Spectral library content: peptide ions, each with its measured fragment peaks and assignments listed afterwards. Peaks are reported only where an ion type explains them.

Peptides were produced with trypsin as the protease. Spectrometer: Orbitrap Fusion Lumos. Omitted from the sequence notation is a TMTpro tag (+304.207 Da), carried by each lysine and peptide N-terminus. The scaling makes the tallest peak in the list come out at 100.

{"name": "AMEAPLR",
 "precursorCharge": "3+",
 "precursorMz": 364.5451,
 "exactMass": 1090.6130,
 "masses": [175.119, 193.131, 271.175, 288.204, 305.214, 348.257, 367.246, 368.227, 376.251, 385.255, 456.292, 479.299, 507.292, 567.325, 585.335, 608.339, 636.334],
 "heights": [20, 19, 5, 13, 10, 22, 5, 17, 100, 69, 41, 7, 52, 13, 20, 7, 39],
 "label": ["y1", "y3²⁺", "y2-NH3", "y2", "whole tag", "a1", "y3-H2O", "y3-NH3", "b1", "y3", "y4", "a2", "b2", "y5-H2O", "y5", "a3", "b3"]}
Est. probability: 99%